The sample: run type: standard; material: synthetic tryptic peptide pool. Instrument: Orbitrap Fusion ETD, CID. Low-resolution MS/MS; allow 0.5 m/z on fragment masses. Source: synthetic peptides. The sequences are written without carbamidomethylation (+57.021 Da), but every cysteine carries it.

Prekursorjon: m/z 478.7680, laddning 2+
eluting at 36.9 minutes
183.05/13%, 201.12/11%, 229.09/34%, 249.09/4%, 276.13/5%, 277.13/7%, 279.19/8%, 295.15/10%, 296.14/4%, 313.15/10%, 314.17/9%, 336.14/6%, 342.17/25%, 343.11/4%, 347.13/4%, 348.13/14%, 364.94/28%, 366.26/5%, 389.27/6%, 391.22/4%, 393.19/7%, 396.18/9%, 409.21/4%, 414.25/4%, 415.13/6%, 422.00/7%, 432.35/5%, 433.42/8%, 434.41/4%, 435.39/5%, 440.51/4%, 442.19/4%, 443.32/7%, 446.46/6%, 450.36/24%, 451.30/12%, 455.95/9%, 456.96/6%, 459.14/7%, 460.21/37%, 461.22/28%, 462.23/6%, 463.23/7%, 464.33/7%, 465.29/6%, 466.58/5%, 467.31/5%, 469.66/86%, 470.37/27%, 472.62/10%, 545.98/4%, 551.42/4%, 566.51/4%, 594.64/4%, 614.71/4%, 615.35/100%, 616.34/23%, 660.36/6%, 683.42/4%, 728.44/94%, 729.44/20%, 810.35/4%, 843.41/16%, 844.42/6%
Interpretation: LDLPELEK (confident, 99%)
Modifications: none
Molecular formula: C43H73N9O15
Calculated monoisotopic mass: 955.5226 Da
Mass error: -1.2 ppm
Intensity explained: 53%
Bonds covered: 6 of 7
Neutral mass: 955.521 Da
Specificity: one end was not made by the enzyme
Peak assignments: [(276.13, "y2"), (389.27, "y3"), (615.35, "y5"), (728.44, "y6"), (364.94, "y6²⁺"), (843.41, "y7"), (229.09, "b2"), (342.17, "b3"), (810.35, "b7"), (201.12, "a2"), (469.66, "precursor-H2O²⁺"), (616.34, "y5+i"), (729.44, "y6+i"), (844.42, "y7+i")]